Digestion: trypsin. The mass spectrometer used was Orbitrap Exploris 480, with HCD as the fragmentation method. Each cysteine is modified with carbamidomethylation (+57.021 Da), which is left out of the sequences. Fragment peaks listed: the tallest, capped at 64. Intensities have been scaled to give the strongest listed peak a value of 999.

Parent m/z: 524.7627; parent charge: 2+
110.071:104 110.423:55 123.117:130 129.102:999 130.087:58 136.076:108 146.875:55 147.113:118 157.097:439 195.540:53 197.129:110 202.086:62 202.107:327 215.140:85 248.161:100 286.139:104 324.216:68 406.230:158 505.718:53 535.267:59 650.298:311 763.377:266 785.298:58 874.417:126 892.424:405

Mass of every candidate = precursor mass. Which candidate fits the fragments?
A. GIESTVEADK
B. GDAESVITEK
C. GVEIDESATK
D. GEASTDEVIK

Best fit: C

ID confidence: 99%
Matched peaks: 129.102 [a2], 130.087 [y1-NH3], 147.113 [y1], 157.097 [b2], 248.161 [y2], 286.139 [b3], 406.230 [y4], 535.267 [y5], 650.298 [y6], 763.377 [y7], 874.417 [y8-H2O], 892.424 [y8]